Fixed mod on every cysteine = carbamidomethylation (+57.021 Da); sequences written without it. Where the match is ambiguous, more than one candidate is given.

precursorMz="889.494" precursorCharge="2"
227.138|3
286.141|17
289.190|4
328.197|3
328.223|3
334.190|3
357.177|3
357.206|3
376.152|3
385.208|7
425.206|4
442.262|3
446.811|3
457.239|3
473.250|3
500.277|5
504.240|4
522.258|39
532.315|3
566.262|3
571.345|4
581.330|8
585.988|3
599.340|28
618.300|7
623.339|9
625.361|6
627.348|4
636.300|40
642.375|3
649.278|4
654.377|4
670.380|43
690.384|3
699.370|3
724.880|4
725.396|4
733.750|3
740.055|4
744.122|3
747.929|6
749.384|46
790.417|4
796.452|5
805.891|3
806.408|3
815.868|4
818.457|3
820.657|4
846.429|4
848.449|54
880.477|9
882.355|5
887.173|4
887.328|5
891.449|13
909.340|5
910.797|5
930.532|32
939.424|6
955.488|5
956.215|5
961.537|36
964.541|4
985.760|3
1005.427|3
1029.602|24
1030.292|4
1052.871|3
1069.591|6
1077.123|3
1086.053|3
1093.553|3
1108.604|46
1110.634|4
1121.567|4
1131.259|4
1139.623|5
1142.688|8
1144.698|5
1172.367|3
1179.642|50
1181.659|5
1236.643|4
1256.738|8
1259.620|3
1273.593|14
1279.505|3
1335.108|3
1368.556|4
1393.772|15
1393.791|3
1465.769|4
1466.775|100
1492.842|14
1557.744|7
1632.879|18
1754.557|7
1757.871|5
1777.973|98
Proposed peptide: GEVVK(hib)AFIVLNPDYK [90%]
Modifications: hydroxyisobutyrylation on K5
Observed mass: 1776.973 Da
Order taken from the database: G1-E2, D13-K15
Assigned peaks:
286.141 → b3
376.152 → internal-PDY
385.208 → b4
425.206 → y3
504.240 → y4-H2O
522.258 → y4
532.315 → internal-VK(hib)AF
571.345 → a5
581.330 → b5-H2O
599.340 → b5
636.300 → y5
670.380 → b6
749.384 → y6
796.452 → y13^2+
848.449 → y7
880.477 → precursor-H2O^2+
930.532 → b8
961.537 → y8
1029.602 → b9
1108.604 → y9
1142.688 → b10
1179.642 → y10
1256.738 → b11
1393.772 → y11
1492.842 → y12
1777.973 → precursor

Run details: This sample is of Mus musculus origin. Sample conditions: material: kidney. The digestion used trypsin. Spectra were acquired on timsTOF Pro. Peaks come from MaxQuant's processed lists, in which most multiply charged fragments are given as 1+.